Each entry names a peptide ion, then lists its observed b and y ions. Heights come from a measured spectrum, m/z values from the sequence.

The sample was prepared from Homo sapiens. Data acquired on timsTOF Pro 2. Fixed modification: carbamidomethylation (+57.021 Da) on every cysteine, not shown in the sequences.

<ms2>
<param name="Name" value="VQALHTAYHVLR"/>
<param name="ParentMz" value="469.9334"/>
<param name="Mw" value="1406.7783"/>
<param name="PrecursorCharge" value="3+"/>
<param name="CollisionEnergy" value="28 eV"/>
<peak_mz>344.200 387.271 498.772 524.330 687.394 758.431 859.478 884.462 996.537</peak_mz>
<relInt>1000 1000 898 299 533 496 350 621 562</relInt>
<assignment>"y5++" "y3+" "y8++" "y4+" "y5+" "y6+" "y7+" "b8+" "y8+"</assignment>
</ms2>

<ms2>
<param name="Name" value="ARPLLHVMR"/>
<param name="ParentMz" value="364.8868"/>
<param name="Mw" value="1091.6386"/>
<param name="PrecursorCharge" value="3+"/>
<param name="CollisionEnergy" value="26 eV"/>
<peak_mz>271.647 306.159 325.198 344.716 384.731 405.228 438.282 542.287 551.366 655.371 688.425 768.455</peak_mz>
<relInt>428 475 459 357 536 326 469 1000 602 469 505 367</relInt>
<assignment>"y4++" "y2+" "b3+" "b6++" "y6++" "y3+" "b4+" "y4+" "b5+" "y5+" "b6+" "y6+"</assignment>
</ms2>

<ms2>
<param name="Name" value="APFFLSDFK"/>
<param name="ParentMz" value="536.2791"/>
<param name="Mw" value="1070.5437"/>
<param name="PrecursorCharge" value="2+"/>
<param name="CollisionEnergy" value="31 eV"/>
<peak_mz>294.181 463.234 496.240 609.324 756.393 778.377 903.461 1000.514</peak_mz>
<relInt>863 400 617 1000 366 674 389 303</relInt>
<assignment>"y2+" "b4+" "y4+" "y5+" "y6+" "b7+" "y7+" "y8+"</assignment>
</ms2>

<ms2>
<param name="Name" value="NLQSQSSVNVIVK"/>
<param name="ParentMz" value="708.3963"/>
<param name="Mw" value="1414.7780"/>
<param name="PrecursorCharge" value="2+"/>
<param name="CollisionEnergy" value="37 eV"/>
<peak_mz>356.193 443.225 758.477 845.509 973.568 1057.527 1060.600</peak_mz>
<relInt>1000 618 517 371 978 820 910</relInt>
<assignment>"b3+" "b4+" "y7+" "y8+" "y9+" "b10+" "y10+"</assignment>
</ms2>

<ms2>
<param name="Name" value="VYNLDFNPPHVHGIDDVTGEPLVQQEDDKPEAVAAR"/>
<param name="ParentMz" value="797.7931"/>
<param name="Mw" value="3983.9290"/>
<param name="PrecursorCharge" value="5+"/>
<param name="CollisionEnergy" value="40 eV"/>
<peak_mz>263.139 317.193 357.201 377.182 416.262 478.762 487.299 490.266 536.275 599.288 600.796 605.293 616.341 664.826 713.394 717.352 728.855 745.862 752.361 778.389 802.404 834.931 841.489 866.404 883.458 917.431 956.516 966.966 976.490 1017.489 1027.013 1046.000 1060.510 1071.543 1110.521 1134.061 1197.569 1200.585 1276.627 1328.644 1457.704</peak_mz>
<relInt>548 367 774 322 571 571 831 254 508 362 514 537 520 401 955 407 469 350 282 531 486 412 407 401 1000 401 616 373 491 384 215 650 113 243 424 638 282 316 226 390 102</relInt>
<assignment>"b2+" "y3+" "y7++" "b3+" "y4+" "y9++" "y5+" "b4+" "y10++" "b10++" "y11++" "b5+" "y6+" "y12++" "y7+" "b12++" "y13++" "b13++" "b6+" "y14++" "b14++" "y15++" "y8+" "b7+" "y16++" "b16++" "y9+" "b17++" "y18++" "b18++" "y19++" "b19++" "b9+" "y10+" "b20++" "y21++" "b10+" "y11+" "y24++" "y12+" "b26++"</assignment>
</ms2>

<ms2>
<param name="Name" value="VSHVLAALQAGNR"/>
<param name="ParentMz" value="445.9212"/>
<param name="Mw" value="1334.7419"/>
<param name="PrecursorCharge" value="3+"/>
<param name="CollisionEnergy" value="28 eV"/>
<peak_mz>289.162 324.167 346.183 396.242 417.220 423.235 536.319 545.279 581.322 607.356 658.363 678.393 729.400 791.477 800.437 919.536</peak_mz>
<relInt>181 102 267 190 739 132 124 659 157 492 63 1000 88 137 162 179</relInt>
<assignment>"y2+" "b3+" "y3+" "b8++" "y4+" "b4+" "b5+" "y5+" "b12++" "b6+" "y6+" "b7+" "y7+" "b8+" "y8+" "b9+"</assignment>
</ms2>

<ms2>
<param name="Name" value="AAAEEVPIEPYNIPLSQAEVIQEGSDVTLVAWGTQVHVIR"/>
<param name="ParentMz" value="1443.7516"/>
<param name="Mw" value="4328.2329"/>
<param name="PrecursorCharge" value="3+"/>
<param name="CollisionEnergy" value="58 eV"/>
<peak_mz>472.204 524.330 571.272 623.399 668.325 781.409 852.505 909.526 910.452 1048.050 1095.606 1154.126 1265.711 1397.695 1466.780</peak_mz>
<relInt>1000 473 455 991 330 581 491 402 188 652 473 652 732 669 562</relInt>
<assignment>"b5+" "y4+" "b6+" "y5+" "b7+" "b8+" "y7+" "y8+" "b9+" "y19++" "y9+" "y21++" "y11+" "b13+" "y27++"</assignment>
</ms2>

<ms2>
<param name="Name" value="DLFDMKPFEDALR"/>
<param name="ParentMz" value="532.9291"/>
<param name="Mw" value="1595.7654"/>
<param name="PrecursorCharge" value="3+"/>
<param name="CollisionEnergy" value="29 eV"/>
<peak_mz>359.240 488.267 491.214 684.834 741.376 750.378 847.402 847.431</peak_mz>
<relInt>1000 805 837 642 561 471 805 797</relInt>
<assignment>"y3+" "y8++" "b4+" "y11++" "y12++" "y6+" "b7+" "y7+"</assignment>
</ms2>

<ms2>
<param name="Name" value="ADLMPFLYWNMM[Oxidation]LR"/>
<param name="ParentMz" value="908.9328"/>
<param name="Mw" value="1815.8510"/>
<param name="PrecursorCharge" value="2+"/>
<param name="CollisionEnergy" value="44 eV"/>
<peak_mz>288.203 300.155 431.196 435.238 528.249 566.279 675.317 680.322 788.401 866.401 951.464 1029.464 1142.549 1289.617 1386.670</peak_mz>
<relInt>434 439 571 1000 434 293 385 395 375 532 395 678 312 419 346</relInt>
<assignment>"y2+" "b3+" "b4+" "y3+" "b5+" "y4+" "b6+" "y5+" "b7+" "y6+" "b8+" "y7+" "y8+" "y9+" "y10+"</assignment>
</ms2>